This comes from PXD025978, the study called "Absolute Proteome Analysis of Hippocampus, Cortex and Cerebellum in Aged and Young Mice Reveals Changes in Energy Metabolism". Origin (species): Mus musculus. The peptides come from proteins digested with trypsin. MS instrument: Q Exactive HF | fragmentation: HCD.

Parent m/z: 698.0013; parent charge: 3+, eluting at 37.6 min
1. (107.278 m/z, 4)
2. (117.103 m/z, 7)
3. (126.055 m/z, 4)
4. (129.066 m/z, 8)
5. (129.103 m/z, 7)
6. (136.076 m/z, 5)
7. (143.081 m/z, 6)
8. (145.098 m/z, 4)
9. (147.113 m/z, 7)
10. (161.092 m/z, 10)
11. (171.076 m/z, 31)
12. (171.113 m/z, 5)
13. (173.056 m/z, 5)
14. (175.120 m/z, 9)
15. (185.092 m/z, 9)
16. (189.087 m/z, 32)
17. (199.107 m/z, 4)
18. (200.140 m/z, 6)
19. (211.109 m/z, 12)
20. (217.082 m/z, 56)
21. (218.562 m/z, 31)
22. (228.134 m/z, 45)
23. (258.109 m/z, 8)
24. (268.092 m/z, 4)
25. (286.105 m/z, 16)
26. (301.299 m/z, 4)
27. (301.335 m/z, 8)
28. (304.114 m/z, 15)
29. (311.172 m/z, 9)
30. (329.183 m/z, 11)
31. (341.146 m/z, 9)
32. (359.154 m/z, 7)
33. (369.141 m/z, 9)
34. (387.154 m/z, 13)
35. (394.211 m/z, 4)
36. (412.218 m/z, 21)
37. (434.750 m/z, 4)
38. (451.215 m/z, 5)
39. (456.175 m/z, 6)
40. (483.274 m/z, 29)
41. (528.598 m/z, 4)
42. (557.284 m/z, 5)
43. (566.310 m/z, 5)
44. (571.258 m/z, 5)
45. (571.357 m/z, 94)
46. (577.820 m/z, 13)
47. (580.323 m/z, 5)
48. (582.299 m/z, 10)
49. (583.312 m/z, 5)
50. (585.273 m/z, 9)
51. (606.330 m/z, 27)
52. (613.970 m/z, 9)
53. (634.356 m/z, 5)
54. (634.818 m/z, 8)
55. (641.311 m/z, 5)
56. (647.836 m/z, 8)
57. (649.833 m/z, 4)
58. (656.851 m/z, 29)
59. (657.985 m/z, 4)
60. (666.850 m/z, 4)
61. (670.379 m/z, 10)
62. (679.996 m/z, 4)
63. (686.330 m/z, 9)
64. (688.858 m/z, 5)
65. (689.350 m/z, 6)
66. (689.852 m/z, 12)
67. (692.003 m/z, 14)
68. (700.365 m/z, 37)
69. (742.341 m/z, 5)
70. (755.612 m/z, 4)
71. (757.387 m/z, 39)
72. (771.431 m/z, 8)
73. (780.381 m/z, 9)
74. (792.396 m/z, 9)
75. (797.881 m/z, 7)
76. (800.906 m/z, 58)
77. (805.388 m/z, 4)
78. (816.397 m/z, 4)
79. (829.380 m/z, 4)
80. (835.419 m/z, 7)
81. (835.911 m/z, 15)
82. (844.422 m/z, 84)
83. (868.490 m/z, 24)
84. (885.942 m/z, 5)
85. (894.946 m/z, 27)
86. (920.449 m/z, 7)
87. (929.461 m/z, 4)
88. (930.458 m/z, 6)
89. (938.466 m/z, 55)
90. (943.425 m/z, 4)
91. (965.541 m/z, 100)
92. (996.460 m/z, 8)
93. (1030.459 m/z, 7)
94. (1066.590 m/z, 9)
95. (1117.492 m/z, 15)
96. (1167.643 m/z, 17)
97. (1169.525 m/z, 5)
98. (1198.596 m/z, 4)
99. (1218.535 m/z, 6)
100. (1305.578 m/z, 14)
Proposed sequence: TDSTSSNSTGPSGRADPVSLR (prob. 0.99)
Formula: C82H138N28O36
Mass error: -0.4 ppm
Intensity explained: 48%
Backbone bonds with an ion: 11 of 20
Taxon: Mus musculus
Precursor neutral mass: 2090.982 Da
Fragment assignments:
* 175.120 = y1
* 185.092 = internal PS
* 189.087 = a2
* 217.082 = b2
* 286.105 = b3-H2O
* 304.114 = b3
* 387.154 = b4-H2O
* 571.357 = y5
* 577.820 = y11(2+)
* 606.330 = y12(2+)
* 647.836 = y13-H2O(2+)
* 656.851 = y13(2+)
* 692.003 = precursor-H2O(3+)
* 700.365 = y14(2+)
* 757.387 = y15(2+)
* 792.396 = y16-NH3(2+)
* 800.906 = y16(2+)
* 835.419 = y17-H2O(2+)
* 835.911 = y17-NH3(2+)
* 844.422 = y17(2+)
* 885.942 = y18-H2O(2+)
* 894.946 = y18(2+)
* 929.461 = y19-H2O(2+)
* 938.466 = y19(2+)
Probably mixed in: VQTTPPPTIQGQK (2+, m/z 697.88): y1 147.113, b2 228.134, b3 329.183, y7 771.431, y8 868.490, y9 965.541, y10 1066.590, y11 1167.643